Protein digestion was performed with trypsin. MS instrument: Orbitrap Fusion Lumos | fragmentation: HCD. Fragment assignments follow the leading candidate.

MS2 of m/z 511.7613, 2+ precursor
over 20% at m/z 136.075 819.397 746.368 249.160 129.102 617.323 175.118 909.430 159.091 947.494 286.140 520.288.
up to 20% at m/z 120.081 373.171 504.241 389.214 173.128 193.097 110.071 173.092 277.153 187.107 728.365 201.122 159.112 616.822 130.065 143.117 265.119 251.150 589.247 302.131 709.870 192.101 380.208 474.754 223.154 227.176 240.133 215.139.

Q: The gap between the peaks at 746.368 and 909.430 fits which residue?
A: The observed gap, 163.062, agrees with the residue mass of tyrosine (Y), 163.063.

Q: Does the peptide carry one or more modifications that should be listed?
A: No, none to report.

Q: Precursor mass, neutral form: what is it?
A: 1021.508 Da. Working: subtract the proton mass 1.00728 from the m/z, then multiply by 2.

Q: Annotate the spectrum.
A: 175.118 is y1, 389.214 is y3, 504.241 is y4, 617.323 is y5, 746.368 is y6, 909.430 is y7, 277.153 is b2, 249.160 is a2, 136.075 is Imm-Y

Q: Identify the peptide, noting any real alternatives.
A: LYELDVDR - 99%